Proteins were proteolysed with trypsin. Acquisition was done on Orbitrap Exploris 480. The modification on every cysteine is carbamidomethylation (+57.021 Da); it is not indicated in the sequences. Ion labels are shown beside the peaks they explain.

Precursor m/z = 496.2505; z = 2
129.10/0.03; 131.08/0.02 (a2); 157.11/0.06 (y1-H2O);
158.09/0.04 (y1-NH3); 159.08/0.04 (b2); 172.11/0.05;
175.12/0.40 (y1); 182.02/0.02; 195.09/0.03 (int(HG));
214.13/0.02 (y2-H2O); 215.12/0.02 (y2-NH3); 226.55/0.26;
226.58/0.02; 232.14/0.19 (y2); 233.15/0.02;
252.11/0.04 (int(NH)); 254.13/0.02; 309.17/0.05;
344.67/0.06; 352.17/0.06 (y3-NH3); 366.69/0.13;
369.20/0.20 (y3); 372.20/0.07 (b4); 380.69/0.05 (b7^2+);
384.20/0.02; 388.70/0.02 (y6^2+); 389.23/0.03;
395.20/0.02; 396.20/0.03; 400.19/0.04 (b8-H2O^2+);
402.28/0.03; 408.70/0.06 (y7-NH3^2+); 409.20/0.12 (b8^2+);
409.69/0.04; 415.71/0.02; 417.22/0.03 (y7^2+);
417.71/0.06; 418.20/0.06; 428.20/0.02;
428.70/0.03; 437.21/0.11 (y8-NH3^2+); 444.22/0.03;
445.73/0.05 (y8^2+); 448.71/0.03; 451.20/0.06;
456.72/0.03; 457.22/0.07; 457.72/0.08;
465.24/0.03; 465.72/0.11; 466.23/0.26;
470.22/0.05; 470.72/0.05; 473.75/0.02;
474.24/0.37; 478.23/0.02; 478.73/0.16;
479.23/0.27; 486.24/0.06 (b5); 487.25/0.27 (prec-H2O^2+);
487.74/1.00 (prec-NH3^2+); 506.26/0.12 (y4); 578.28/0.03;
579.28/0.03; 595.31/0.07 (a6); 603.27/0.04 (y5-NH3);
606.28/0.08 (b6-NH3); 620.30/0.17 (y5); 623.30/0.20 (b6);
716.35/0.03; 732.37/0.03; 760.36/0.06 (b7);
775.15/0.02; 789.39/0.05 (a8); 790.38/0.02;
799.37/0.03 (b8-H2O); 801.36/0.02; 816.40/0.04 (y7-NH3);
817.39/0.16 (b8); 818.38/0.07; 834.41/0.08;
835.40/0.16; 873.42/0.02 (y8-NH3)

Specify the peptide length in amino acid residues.
9 residues long.

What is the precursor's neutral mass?
The value is 990.486 Da, the product of (m/z − 1.00728) and 2.

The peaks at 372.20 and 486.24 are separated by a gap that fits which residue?
The difference is 114.04, which corresponds to asparagine (N), residue mass 114.04.

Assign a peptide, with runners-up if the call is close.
{"TGGRNHHGR": "99%"}

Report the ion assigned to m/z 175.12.
m/z 175.12 is identified as y1, representing the last residue (R), charge 1+.